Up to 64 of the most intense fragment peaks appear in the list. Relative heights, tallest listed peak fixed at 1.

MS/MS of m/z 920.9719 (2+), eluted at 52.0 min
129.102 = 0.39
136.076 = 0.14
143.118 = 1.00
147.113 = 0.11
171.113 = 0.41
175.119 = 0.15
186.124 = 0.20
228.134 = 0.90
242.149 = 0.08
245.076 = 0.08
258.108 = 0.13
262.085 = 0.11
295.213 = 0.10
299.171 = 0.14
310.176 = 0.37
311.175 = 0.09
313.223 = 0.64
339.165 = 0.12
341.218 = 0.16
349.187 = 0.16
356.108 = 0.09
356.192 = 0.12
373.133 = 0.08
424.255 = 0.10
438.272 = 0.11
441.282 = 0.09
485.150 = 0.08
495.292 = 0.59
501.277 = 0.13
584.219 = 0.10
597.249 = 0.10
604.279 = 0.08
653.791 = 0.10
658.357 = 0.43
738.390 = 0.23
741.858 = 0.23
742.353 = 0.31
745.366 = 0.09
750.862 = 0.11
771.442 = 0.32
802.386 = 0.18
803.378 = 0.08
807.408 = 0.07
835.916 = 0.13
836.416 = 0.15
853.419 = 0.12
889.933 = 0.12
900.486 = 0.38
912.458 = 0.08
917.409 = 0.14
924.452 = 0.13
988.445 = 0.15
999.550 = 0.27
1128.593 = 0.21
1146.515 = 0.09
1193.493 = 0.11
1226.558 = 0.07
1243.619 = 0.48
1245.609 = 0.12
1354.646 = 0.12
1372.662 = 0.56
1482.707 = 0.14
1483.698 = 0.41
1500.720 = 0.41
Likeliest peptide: GLGIQEDEVELYGKYK 99%
Mods: none; Calculated monoisotopic mass: 1839.9254 Da; Error: +2.1 ppm; Bonds covered: 14 of 15; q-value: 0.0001; Precursor neutral mass: 1839.929 Da
Identified fragments: {"y1": 147.113, "y2": 310.176, "y3": 438.272, "y4": 495.292, "y5": 658.357, "y6": 771.442, "y7": 900.486, "y8": 999.550, "y9": 1128.593, "y10": 1243.619, "y11": 1372.662, "y12": 1500.720, "y12++": 750.862, "y13++": 807.408, "y14++": 835.916, "b2": 171.113, "b3": 228.134, "b4": 341.218, "y1-H2O": 129.102, "y11-H2O": 1354.646, "y12-H2O": 1482.707, "y12-NH3": 1483.698, "y12-H2O++": 741.858, "y12-NH3++": 742.353, "a2": 143.118, "a4": 313.223, "precursor-NH3++": 912.458, "int GK": 186.124, "int IQ": 242.149, "int ED": 245.076, "int QE": 258.108, "int GIQ": 299.171, "int YGK": 349.187, "int QED": 373.133, "immonium Y": 136.076, "y14++ M+1": 836.416}

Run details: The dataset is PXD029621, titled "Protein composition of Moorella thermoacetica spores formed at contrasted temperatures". Sample: Moorella thermoacetica ATCC 39073. Recorded for this sample: strain: ATCC 39073; material: spores; treatment: sporulation at 55 °C; medium: meat liver agar; extract: total spore protein extract. The proteins were cleaved with trypsin. Data were collected with HCD fragmentation on Exactive Plus.